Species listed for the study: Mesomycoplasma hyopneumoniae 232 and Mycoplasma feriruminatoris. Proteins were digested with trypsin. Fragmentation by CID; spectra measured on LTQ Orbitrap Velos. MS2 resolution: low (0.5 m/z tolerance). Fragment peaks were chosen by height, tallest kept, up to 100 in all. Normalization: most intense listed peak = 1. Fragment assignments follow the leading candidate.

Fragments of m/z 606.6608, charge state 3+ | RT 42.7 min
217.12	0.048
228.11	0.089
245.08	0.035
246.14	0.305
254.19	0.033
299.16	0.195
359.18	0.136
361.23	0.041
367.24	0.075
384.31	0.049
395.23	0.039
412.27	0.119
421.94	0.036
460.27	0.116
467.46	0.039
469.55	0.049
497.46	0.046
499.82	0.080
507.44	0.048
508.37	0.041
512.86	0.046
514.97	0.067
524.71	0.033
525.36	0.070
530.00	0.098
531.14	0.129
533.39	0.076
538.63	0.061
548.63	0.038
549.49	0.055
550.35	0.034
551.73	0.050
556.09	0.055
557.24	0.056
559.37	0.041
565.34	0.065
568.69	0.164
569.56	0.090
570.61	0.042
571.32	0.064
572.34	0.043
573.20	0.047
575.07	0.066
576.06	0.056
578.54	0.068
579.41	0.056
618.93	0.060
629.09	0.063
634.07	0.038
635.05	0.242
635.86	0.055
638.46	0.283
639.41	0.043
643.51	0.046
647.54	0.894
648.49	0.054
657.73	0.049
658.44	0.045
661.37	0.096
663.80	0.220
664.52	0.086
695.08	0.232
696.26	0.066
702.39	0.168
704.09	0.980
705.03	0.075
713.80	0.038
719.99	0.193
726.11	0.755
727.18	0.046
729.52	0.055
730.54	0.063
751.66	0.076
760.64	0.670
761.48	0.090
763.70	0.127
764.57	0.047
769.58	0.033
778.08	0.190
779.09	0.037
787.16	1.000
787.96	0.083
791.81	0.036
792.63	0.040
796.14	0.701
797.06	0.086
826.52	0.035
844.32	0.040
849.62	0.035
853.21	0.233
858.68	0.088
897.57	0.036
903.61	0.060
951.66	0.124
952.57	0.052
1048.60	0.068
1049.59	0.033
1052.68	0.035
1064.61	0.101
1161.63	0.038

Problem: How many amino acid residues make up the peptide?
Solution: Number of residues: 17.

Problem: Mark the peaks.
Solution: 246.14 [y(2)], 361.23 [y(3)], 533.39 [y(5)], 661.37 [y(6)], 897.57 [y(8)], 499.82 [y(9)++], 568.69 [y(10)++], 618.93 [y(11)++], 647.54 [y(12)++], 704.09 [y(13)++], 796.14 [y(15)++], 531.14 [y(15)+++], 853.21 [y(16)++], 228.11 [b(2)], 299.16 [b(3)], 412.27 [b(4)], 525.36 [b(5)], 530.00 [b(10)++], 787.16 [b(15)++], 638.46 [y(12)-H2O++], 695.08 [y(13)-H2O++], 778.08 [b(15)-H2O++], 760.64 [y(14)++ or y(7)]

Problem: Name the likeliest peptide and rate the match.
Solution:
- INALLGTHTHVQTADAR 99%